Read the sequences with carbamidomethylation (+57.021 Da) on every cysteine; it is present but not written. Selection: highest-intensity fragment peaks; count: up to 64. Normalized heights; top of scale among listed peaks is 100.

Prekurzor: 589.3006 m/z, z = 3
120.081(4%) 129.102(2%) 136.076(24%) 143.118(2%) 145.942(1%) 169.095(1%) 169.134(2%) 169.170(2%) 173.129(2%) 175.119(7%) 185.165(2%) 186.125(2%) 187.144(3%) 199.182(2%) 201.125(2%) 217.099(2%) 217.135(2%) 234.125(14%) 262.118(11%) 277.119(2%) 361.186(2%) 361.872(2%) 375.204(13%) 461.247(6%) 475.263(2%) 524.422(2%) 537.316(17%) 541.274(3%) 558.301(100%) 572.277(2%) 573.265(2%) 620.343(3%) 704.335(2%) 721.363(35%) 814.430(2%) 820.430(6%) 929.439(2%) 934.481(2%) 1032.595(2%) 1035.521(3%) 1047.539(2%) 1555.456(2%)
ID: NFILDQTNVYPSAQR (prob. 99%)
Modified residues: none | Elemental formula: C78H120N22O25 | Calculated mass: 1764.8795 Da | Error: +0.3 ppm | Explained intensity: 78% | Cleavages seen: 9 of 14 | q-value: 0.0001 | Stretches of unproven order: N1-F2, L4-Q6, S12-Q14
What each peak is: imm(F) (120.08); imm(Y) (136.08); y(1) (175.12); a(2) (234.13); b(2) (262.12); y(6)^2+ (361.19); b(3) (375.20); y(4) (461.25); y(5)-17 (541.27); y(5) (558.30); y(6)-17 (704.34); y(6) (721.36); y(7) (820.43); b(8)-17 (929.44); y(8) (934.48); y(9) (1035.52)

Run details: The study's record names Spodoptera frugiperda and Trichoplusia ni. Sample details: strain: High Five; material: cells; extract: tryptic peptides, high pH reversed-phase prefractionated; method: MaxQuant Andromeda peak list, HCD FTMS. Protein cleavage by trypsin. Note that fragments of known charge are reported as if singly charged.